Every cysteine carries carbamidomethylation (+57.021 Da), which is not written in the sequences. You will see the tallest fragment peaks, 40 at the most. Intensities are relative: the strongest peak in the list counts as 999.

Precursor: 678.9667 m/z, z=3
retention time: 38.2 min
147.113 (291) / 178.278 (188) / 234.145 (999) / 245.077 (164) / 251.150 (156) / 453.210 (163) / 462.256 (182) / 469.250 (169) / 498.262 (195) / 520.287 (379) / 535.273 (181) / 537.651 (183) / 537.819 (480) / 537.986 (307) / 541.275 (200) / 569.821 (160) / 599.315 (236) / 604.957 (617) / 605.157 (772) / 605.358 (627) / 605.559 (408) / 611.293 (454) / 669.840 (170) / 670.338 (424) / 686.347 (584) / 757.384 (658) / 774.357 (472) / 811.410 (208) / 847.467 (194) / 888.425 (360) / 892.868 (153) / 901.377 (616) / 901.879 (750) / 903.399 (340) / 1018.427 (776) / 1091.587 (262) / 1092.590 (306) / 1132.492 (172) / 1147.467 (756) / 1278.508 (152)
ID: [Carbamyl]-YRTFYEDEMASHLDSK - uncertain
Precursor neutral mass: 2033.878 Da
Peak assignments: 147.113 y(1), 234.145 y(2), 245.077 internal-ED, 251.150 internal-HL, 453.210 internal-SHLD, 462.256 y(4), 599.315 y(5), 611.293 b(4), 686.347 y(6), 757.384 y(7), 774.357 b(5), 888.425 y(8), 892.868 b(14)-NH3(2+), 901.377 b(14)(2+), 901.879 b(14)(2+) M+1, 903.399 b(6), 1018.427 b(7), 1132.492 y(10), 1147.467 b(8), 1278.508 b(9)

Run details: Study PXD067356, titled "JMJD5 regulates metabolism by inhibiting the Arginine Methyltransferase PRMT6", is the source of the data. Species listed for the study: Homo sapiens and Mus musculus. Proteolysis: trypsin. How were the spectra acquired? On Orbitrap Fusion Lumos, using HCD.